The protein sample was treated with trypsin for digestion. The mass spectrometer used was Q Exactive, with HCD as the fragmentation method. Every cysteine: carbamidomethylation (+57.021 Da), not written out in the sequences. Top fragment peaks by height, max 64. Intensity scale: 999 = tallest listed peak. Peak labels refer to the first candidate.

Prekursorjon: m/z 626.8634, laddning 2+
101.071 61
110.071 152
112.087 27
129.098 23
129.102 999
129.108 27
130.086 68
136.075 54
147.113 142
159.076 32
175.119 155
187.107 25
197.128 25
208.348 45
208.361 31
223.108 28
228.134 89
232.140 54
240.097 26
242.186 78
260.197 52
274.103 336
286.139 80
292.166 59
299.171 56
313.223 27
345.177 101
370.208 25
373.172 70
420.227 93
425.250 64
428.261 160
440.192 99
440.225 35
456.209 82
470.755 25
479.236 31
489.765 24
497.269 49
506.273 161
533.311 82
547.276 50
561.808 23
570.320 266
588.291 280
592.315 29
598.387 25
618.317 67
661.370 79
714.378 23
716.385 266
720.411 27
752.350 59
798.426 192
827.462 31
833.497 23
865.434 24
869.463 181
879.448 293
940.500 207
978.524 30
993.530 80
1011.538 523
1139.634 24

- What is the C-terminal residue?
  Lysine (K).

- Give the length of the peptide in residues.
  Its length is 11 residues.

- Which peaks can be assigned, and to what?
  101.07 = imm Q, 110.07 = imm H, 129.10 = y1-H2O, 130.09 = y1-NH3, 147.11 = y1, 242.19 = b2, 260.20 = y2, 313.22 = b3, 420.23 = y3, 470.76 = y8(2+), 497.27 = b9(2+), 506.27 = y9(2+), 533.31 = y4, 561.81 = y10-NH3(2+), 570.32 = y10(2+), 661.37 = y5, 720.41 = b7, 798.43 = y6, 833.50 = b8, 869.46 = y7, 940.50 = y8, 993.53 = b9, 1011.54 = y9, 1139.63 = y10

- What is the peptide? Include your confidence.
  IKAAAHQLCLK (confidence 99%)

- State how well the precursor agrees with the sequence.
  Error in ppm: +0.1 (calculated m/z 626.8634).